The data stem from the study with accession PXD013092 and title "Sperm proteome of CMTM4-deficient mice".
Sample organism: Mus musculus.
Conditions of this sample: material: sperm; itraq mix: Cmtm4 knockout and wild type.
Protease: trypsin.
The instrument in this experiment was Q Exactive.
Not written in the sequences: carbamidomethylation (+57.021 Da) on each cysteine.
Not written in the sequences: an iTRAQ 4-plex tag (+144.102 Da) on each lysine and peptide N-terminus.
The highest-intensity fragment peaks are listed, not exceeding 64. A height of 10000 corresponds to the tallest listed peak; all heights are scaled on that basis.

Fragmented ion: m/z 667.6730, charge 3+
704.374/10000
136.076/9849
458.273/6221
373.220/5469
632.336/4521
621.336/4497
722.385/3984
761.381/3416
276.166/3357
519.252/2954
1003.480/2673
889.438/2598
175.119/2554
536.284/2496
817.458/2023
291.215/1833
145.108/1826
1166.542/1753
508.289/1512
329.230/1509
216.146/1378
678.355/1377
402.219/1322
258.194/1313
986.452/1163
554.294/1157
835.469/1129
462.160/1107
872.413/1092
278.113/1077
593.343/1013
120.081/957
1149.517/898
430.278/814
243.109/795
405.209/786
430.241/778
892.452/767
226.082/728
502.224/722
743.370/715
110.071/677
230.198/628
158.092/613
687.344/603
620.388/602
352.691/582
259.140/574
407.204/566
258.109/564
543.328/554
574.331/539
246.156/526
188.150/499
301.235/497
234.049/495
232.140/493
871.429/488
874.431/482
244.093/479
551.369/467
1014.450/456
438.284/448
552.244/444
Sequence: ALEYTIYNQELNETR
Reliability: 0.99
Modifications: only the fixed ones
Formula: C85[13C]3H137N22[15N]O30
Precursor mass error: -0.0 ppm
Explained intensity: 74%
Bond coverage: 14 of 14
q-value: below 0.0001
Residues whose order the peaks leave open: none
Peak assignments:
136.08 → imm. Y
145.11 → cleaved tag
158.09 → y1-NH3
175.12 → y1
188.15 → a1
216.15 → b1
226.08 → NE-H2O internal
243.11 → NQ internal
244.09 → NE internal
258.11 → QE internal
259.14 → y2-NH3
276.17 → y2
278.11 → YN internal
301.24 → a2
329.23 → b2
405.21 → y3
430.28 → a3
458.27 → b3
502.22 → y4-NH3
519.25 → y4
593.34 → a4
621.34 → b4
632.34 → y5
704.37 → b5-H2O
722.39 → b5
743.37 → y6-H2O
761.38 → y6
817.46 → b6-H2O
835.47 → b6
871.43 → y7-H2O
872.41 → y7-NH3
889.44 → y7
986.45 → y8-NH3
1003.48 → y8
1149.52 → y9-NH3
1166.54 → y9